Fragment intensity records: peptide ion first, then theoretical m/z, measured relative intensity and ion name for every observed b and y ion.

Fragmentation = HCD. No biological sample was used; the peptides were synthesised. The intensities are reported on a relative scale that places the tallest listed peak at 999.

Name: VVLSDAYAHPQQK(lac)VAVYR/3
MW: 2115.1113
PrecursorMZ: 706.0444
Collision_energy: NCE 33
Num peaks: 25
175.119 82 y1
199.144 383 b2
219.129 8 y3^2
312.228 29 b3
338.182 57 y2
399.260 14 b4
437.251 22 y3
508.288 52 y4
580.825 92 y9^2
607.356 45 y5
649.354 123 y10^2
684.873 60 y11^2
766.404 62 y12^2
801.923 118 y13^2
807.472 36 y6
859.436 126 y14^2
902.952 287 y15^2
935.531 48 y7
959.495 366 y16^2
1009.029 38 y17^2
1063.589 36 y8
1160.642 999 y9
1297.701 153 y10
1368.738 75 y11
1531.802 14 y12

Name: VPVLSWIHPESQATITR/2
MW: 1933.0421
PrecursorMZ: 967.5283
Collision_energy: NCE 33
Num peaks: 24
175.119 159 y1
197.128 314 b2
276.167 44 y2
296.197 128 b3
409.281 83 b4
490.298 41 y4
496.313 58 b5
570.294 76 y10^2
623.335 23 b11^2
682.392 58 b6
763.392 41 y13^2
776.426 138 y7
795.476 37 b7
819.934 26 y14^2
905.469 54 y8
917.994 50 y16^2
932.535 77 b8
1002.521 999 y9
1139.580 699 y10
1252.664 304 y11
1438.744 131 y12
1525.776 186 y13
1638.860 61 y14
1737.928 35 y15

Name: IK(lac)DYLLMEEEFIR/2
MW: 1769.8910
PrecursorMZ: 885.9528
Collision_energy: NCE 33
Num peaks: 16
175.119 238 y1
288.203 51 y2
314.207 296 b2
429.234 512 b3
435.271 124 y3
564.314 222 y4
592.298 175 b4
693.357 182 y5
705.382 68 b5
822.399 281 y6
953.440 727 y7
1066.524 954 y8
1179.608 529 y9
1342.671 445 y10
1457.698 999 y11
1657.814 64 y12

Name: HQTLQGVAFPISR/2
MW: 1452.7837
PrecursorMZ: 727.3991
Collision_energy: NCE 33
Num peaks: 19
175.119 338 y1
262.151 32 y2
266.125 608 b2
367.172 89 b3
375.235 25 y3
472.288 253 y4
480.257 83 b4
608.315 61 b5
619.356 104 y5
690.393 200 y6
764.405 38 b7
789.462 62 y7
835.442 48 b8
846.483 468 y8
974.542 339 y9
982.510 43 b9
1087.626 304 y10
1188.674 999 y11
1316.732 263 y12

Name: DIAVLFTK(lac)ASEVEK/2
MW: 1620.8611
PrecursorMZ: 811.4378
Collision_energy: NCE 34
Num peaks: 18
147.113 93 y1
229.118 711 b2
276.155 77 y2
300.155 999 b3
375.224 81 y3
399.224 347 b4
482.253 30 y8^2
504.266 91 y4
512.308 47 b5
555.787 14 y9^2
591.298 166 y5
662.336 220 y6
862.452 151 y7
963.499 326 y8
1110.568 449 y9
1223.652 379 y10
1322.720 77 y11
1393.757 47 y12

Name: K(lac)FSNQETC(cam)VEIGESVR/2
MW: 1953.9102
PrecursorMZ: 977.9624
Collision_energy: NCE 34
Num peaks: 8
175.119 768 y1
348.192 495 b2
361.219 484 y3
435.224 638 b3
547.283 999 y5
660.367 684 y6
789.410 579 y7
888.479 414 y8